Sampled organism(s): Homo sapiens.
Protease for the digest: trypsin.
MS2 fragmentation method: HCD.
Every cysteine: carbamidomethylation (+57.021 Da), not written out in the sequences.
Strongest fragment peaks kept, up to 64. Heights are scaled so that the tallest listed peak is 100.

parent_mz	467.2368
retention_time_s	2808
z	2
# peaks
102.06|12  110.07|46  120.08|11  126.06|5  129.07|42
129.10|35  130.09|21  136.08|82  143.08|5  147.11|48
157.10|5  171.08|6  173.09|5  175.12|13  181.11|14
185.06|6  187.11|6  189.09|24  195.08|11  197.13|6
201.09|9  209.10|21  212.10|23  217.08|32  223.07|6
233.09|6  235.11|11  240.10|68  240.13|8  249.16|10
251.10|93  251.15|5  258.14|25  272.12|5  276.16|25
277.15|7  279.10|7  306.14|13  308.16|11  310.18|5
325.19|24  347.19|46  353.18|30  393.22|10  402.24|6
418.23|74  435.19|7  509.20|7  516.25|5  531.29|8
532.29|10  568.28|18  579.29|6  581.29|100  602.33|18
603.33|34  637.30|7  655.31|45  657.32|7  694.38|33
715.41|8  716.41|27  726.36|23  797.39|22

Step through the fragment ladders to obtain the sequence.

A neutral mass of 932.459 Da follows from the precursor at m/z 467.2368 with charge 2+.

Stepping through the y ions from the C-terminus, beginning from water plus a proton (19.018):
y1 147.11: +128.09 = K
y2 276.16: +129.05 = E
y3 347.19: +71.03 = A
y4 418.23: +71.04 = A
y5 581.29: +163.06 = Y
y6 694.38: +113.09 = L/I
Delta mass, final y ion to intact peptide (MH+): 239.09 = a gap, left open

b ladder as read from the N-terminus, with a proton (1.007) as the base:
b(n) 240.10: +239.09 = a gap, left open
b(n) 353.18: +113.08 = L/I
b(n) 516.25: +163.07 = Y

So far the sequence reads [gap 239.09]LYAAEK, with masses in place of the unread parts. Leu and Ile weigh the same, so both are written L.

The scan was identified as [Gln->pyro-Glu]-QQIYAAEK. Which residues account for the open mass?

[Gln->pyro-Glu]-QQ accounts for the 239.09 gap (calc. 239.091).
The whole peptide comes to 932.460 Da, against 932.459 measured.

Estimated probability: 99%
Fragment assignments: 102.06 -> imm. E; 129.10 -> y1-H2O; 130.09 -> y1-NH3; 136.08 -> imm. Y; 143.08 -> internal-AA; 147.11 -> y1; 173.09 -> internal-AE-CO; 201.09 -> internal-AE; 212.10 -> a2; 223.07 -> b2-NH3; 235.11 -> internal-YA; 240.10 -> b2; 249.16 -> internal-IY-CO; 258.14 -> y2-H2O; 272.12 -> internal-AAE; 276.16 -> y2; 277.15 -> internal-IY; 306.14 -> internal-YAA; 325.19 -> a3; 347.19 -> y3; 353.18 -> b3; 418.23 -> y4; 435.19 -> internal-YAAE; 516.25 -> b4; 581.29 -> y5; 694.38 -> y6